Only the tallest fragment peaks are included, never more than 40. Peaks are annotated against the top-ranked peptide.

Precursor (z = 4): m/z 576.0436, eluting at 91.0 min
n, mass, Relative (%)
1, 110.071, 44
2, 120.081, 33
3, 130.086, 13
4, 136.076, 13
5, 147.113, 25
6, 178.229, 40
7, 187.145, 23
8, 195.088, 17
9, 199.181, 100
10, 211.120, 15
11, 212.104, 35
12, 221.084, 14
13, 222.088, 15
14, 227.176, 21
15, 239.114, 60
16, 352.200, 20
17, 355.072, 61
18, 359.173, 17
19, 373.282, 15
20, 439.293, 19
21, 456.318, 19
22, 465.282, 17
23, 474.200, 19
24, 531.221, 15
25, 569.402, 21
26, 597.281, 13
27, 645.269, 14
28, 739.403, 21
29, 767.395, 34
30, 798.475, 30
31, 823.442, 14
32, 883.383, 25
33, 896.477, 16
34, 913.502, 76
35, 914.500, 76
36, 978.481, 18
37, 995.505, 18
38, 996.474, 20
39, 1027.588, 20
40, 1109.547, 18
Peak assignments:
| m/z | ion |
|---|---|
| 147.113 | y1+ |
| 373.282 | y3+ |
| 187.145 | y3++ |
| 978.481 | y8+ |
| 227.176 | b2+ |
| 465.282 | b4+ |
| 823.442 | b7+ |
| 995.505 | b9+ |
| 1109.547 | b10+ |
| 130.086 | y1-NH3+ |
| 456.318 | y4-CH4SO+ |
| 569.402 | y5-CH4SO+ |
| 597.281 | b11-NH3++ |
| 199.181 | a2+ |
| 352.200 | internal ITH |
| 359.173 | internal PNF |
| 474.200 | internal PNFN(deam) |
| 531.221 | internal PNFN(deam)G |
| 645.269 | internal PNFN(deam)GN |
| 110.071 | immonium H |
| 120.081 | immonium F |
Top candidate: IITHPNFN(deam)GNTLDN(deam)DIM(ox)LIK
Confidence in the match: more likely than not, 70%
Other possibilities: IITHPNFNGN(deam)TLDN(deam)DIM(ox)LIK (less likely, 5%); something unlisted (less likely, 25%)
Too few site-determining ions to place the modification firmly.

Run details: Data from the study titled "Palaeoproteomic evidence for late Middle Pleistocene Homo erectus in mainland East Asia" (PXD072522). Recorded for this sample: method: data-dependent acquisition. Digestion: trypsin. The spectra were recorded with HCD fragmentation.